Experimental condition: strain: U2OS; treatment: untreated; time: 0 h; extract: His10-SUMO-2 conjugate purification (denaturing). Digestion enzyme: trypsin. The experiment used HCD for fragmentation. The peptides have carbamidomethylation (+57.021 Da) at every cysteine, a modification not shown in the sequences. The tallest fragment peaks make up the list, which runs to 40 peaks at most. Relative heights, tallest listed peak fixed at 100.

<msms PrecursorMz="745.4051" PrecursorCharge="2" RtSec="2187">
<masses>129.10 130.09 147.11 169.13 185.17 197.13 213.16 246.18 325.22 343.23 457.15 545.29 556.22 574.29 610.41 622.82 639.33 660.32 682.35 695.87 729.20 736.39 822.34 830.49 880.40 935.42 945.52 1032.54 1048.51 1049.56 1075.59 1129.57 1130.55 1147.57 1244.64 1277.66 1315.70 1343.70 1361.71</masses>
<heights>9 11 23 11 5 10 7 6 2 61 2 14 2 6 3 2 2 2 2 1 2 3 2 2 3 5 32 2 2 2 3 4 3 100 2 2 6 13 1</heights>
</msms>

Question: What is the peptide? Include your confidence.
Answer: VLIQRGYDSDPVK
How sure: 0.99

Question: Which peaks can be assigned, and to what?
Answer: y1-H2O 129.10; y1-NH3 130.09; y1 147.11; int PV-CO 169.13; a2 185.17; int PV 197.13; b2 213.16; y2 246.18; y3-H2O 325.22; y3 343.23; y5 545.29; b10²⁺ 574.29; b5 610.41; b11²⁺ 622.82; y11²⁺ 639.33; y6 660.32; y12²⁺ 695.87; prec-H2O²⁺ 736.39; b7 830.49; y8 880.40; b8 945.52; b9 1032.54; b10-H2O 1129.57; b10-NH3 1130.55; b10 1147.57; y11 1277.66; a12 1315.70; b12 1343.70

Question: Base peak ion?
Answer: The m/z 1147.57 peak is b10, meaning the first 10 residues (VLIQRGYDSD), charge 1+.

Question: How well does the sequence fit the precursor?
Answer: Expected m/z 745.4041; deviation +1.3 ppm.

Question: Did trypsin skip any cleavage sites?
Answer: 1 in total, after R5.

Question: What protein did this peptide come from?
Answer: DNA topoisomerase 2-alpha (TOP2A, P11388), residues 1076 to 1088.